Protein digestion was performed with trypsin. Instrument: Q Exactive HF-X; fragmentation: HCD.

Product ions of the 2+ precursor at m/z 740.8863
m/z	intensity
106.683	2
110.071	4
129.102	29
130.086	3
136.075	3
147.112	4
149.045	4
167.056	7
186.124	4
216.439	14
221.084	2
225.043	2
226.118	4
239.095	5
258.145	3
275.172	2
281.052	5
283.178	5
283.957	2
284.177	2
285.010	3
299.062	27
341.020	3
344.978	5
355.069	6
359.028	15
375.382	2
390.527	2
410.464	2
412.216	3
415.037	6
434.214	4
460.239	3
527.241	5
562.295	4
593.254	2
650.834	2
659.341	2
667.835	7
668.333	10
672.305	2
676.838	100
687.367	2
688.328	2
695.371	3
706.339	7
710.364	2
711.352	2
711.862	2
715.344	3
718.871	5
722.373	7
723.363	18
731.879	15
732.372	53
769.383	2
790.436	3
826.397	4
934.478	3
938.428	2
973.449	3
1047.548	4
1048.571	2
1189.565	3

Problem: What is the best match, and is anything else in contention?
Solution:
  YNRISREWTQK (prob. 99%)

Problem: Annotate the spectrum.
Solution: 147.11 -> y_1+, 275.17 -> y_2+, 562.30 -> y_4+, 934.48 -> y_7+, 1047.55 -> y_8+, 434.21 -> b_3+, 790.44 -> b_6+, 460.24 -> b_7++, 667.84 -> b_10++, 129.10 -> y_1-H2O+, 130.09 -> y_1-NH3+, 258.15 -> y_2-NH3+, 650.83 -> y_10-NH3++, 1189.57 -> b_9-NH3+, 731.88 -> p-H2O++, 732.37 -> p-NH3++, 136.08 -> immonium Y, 668.33 -> b_10++ isotope

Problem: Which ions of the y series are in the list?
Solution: y1, y2, y4, y7 and y8.

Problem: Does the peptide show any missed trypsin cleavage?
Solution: Yes, 2; the enzyme did not cut after R3 and R6.

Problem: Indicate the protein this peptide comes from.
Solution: Ubiquitin-conjugating enzyme E2 D3 (Ube2d3, P61079), residues 134 to 144.

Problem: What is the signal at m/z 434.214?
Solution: m/z 434.214 is labelled b_3+, which refers to the first 3 residues (YNR), charge 1+.